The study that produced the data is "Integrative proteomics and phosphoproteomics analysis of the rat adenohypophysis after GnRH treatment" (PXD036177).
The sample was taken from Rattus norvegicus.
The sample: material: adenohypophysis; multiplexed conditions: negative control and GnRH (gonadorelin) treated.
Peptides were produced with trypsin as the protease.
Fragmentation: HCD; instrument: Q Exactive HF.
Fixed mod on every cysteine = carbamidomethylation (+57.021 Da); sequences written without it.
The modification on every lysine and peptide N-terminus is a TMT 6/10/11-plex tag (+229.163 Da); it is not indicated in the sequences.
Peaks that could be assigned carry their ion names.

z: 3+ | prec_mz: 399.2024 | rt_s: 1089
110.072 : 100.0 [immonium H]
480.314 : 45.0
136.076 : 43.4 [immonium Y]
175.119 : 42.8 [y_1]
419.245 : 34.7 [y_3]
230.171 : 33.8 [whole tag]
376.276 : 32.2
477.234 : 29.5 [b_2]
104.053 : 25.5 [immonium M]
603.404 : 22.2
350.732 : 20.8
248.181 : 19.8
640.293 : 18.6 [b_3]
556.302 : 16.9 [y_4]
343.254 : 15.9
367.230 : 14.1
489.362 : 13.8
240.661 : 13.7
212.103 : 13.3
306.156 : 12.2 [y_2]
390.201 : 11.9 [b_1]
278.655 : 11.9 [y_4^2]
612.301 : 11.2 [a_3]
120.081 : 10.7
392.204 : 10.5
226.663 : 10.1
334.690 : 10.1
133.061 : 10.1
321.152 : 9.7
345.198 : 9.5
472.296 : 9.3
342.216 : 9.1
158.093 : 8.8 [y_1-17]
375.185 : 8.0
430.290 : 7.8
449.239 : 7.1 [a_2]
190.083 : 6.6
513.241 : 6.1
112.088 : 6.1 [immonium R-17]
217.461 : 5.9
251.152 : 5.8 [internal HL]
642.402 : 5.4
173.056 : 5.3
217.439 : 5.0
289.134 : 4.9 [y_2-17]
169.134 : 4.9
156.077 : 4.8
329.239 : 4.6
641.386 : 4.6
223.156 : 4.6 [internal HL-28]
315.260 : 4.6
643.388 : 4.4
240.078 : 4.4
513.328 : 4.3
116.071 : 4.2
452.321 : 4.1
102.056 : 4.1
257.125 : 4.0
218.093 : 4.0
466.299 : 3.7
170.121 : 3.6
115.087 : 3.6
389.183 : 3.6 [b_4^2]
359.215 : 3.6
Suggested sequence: CSYHLMR 99%
Calculated monoisotopic mass: 1194.5841 Da; Error: +1.1 ppm; Bonds covered: 6 of 6; Protein: Eukaryotic translation initiation factor 4E family member 3 (Eif4e3, A0ABZ3NNP1); Protein positions: 412-418; Observed mass: 1194.585 Da; Residues whose order the peaks leave open: none